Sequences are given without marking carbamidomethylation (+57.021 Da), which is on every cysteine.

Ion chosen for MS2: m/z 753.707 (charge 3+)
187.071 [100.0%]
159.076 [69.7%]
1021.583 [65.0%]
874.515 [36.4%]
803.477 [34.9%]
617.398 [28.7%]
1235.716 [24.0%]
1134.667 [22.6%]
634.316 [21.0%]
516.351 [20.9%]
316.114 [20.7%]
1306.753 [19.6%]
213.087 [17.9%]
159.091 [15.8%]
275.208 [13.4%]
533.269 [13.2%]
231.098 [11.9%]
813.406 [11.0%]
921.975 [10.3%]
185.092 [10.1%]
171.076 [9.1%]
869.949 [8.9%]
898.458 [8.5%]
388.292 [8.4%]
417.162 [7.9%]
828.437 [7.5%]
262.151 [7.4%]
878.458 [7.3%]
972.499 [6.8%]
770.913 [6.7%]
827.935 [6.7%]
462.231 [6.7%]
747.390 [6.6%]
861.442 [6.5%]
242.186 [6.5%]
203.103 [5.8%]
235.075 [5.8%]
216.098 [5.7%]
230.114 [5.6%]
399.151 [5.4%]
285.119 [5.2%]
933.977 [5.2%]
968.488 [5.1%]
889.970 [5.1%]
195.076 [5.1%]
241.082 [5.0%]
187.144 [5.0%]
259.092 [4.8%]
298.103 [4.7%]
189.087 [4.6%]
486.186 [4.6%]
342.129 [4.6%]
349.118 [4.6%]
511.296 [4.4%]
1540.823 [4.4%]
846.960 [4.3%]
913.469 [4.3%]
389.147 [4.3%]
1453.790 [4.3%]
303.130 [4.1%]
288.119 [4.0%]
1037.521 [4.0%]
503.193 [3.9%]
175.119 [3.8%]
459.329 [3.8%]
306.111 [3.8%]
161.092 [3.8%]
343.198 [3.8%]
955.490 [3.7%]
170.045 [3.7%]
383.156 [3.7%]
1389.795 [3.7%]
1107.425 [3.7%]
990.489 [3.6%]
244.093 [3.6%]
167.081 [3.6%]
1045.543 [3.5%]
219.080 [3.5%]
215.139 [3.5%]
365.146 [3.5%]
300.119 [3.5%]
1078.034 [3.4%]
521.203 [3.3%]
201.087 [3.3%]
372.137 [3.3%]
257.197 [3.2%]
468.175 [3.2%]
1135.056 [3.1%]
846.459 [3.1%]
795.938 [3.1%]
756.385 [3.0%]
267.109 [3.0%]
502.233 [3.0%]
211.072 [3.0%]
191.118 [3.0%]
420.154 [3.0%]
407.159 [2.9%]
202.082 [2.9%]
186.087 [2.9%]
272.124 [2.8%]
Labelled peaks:
| m/z | ion |
|---|---|
| 275.208 | y2 +KK |
| 388.292 | y3 +L |
| 459.329 | y4 +A |
| 516.351 | y5 +G |
| 617.398 | y6 +T |
| 803.477 | y7 +W |
| 874.515 | y8 +A |
| 1021.583 | y9 +F |
| 511.296 | y9²⁺ |
| 1134.667 | y10 +I |
| 1235.716 | y11 +T |
| 1306.753 | y12 +A |
| 1453.790 | y13 +M[Oxidation] |
| 1540.823 | y14 +S |
| 770.913 | y14²⁺ |
| 827.935 | y15²⁺ +N |
| 878.458 | y16²⁺ +T |
| 921.975 | y17²⁺ +S |
| 972.499 | y18²⁺ +T |
| 187.071 | b2 +GE |
| 316.114 | b3 +E |
| 417.162 | b4 +T |
| 257.197 | y2-H2O |
| 1389.795 | y13-CH4SO |
| 795.938 | y15-CH4SO²⁺ |
| 846.459 | y16-CH4SO²⁺ |
| 869.949 | y16-NH3²⁺ |
| 889.970 | y17-CH4SO²⁺ |
| 913.469 | y17-NH3²⁺ |
| 298.103 | b3-H2O |
| 399.151 | b4-H2O |
| 486.186 | b5-H2O |
| 1107.425 | b11-H2O |
| 159.076 | a2 |
| 288.119 | a3 |
| 161.092 | internal TS-CO |
| 171.076 | internal TS-H2O |
| 187.144 | internal TI-CO |
| 189.087 | internal TS |
| 202.082 | internal NS |
| 203.103 | internal ET-CO |
| 213.087 | internal ET-H2O |
| 215.139 | internal TI |
| 216.098 | internal TN |
| 219.080 | internal M[Oxidation]A |
| 230.114 | internal TGA |
| 231.098 | internal ET |
| 235.075 | internal SM[Oxidation] |
| 241.082 | internal EE-H2O |
| 242.186 | internal LK |
| 259.092 | internal EE |
| 285.119 | internal STN-H2O |
| 303.130 | internal STN |
| 306.111 | internal SM[Oxidation]A |
| 343.198 | internal TGAL |
| 349.118 | internal NSM[Oxidation] |
| 407.159 | internal SM[Oxidation]AT |
| 420.154 | internal NSM[Oxidation]A |
| 159.091 | imm W |
| 828.437 | y15²⁺ M+1 |
| 846.960 | y16-CH4SO²⁺ M+1 |
Putative peptide: GEETSTNSM[Oxidation]ATIFAWTGALKK - 99%
Modified residues: oxidation on M9; Monoisotopic mass: 2258.0889 Da; Intensity explained: 79%; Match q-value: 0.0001; Protein: Isocitrate dehydrogenase [NADP] (Cthe_0285, A3DC45); Protein's organism: Acetivibrio thermocellus; Observed mass: 2258.099 Da; Stretches of unproven order: G1-E2

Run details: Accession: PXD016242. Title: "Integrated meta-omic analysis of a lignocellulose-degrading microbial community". Recorded for this sample: organism: SEM1b microbial consortium (Ruminiclostridium thermocellum, Coprothermobacter proteolyticus, Methanothermobacter thermautotrophicus and others); material: cells from culture; medium: spruce cellulose medium; time: 23 h. Protease used: trypsin. MS2 spectra: HCD, acquired on Q Exactive.